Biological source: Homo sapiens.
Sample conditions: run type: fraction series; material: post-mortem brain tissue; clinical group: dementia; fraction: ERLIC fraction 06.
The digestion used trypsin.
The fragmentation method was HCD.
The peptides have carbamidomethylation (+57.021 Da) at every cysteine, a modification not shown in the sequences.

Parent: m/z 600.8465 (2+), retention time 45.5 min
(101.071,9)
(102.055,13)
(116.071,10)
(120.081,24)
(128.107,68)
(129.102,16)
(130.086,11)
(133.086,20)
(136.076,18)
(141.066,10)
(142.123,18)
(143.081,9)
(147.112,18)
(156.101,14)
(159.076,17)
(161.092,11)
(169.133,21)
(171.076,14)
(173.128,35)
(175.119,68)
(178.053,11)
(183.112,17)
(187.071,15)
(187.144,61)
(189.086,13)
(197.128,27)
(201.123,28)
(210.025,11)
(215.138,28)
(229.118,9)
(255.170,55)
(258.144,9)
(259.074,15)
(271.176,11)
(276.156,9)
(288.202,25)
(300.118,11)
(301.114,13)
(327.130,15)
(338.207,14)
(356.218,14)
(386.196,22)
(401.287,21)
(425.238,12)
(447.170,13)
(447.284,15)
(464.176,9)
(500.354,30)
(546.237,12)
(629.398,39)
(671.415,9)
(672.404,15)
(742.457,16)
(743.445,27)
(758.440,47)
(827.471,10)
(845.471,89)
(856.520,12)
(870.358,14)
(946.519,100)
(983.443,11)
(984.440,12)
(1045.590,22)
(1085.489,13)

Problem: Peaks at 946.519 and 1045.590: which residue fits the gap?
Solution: Measured gap 99.071 versus residue mass 99.068: a match to valine (V).

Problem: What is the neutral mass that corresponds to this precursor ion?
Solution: Taking the proton mass 1.00728 off the m/z and then multiplying by 2 gives 1199.678 Da.

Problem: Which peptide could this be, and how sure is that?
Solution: [Acetyl]-IVTSEEVIIR (prob. 99%)

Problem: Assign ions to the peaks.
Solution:
102.06 Imm-E
128.11 a1+
156.10 b1+
161.09 internal TS-CO
171.08 internal TS-H2O
173.13 internal VT-CO
175.12 y1+
183.11 internal VT-H2O
189.09 internal TS
201.12 internal VT
229.12 internal EV
255.17 b2+
271.18 y2-NH3+
288.20 y2+
338.21 b3-H2O+
356.22 b3+
401.29 y3+
425.24 b4-H2O+
447.17 internal TSEE
500.35 y4+
629.40 y5+
758.44 y6+
845.47 y7+
946.52 y8+
1045.59 y9+

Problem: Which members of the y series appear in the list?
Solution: y1, y2, y3, y4, y5, y6, y7, y8 and y9.

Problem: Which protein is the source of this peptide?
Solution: Neuroplastin (NPTN, Q9Y639), residues 150 to 159.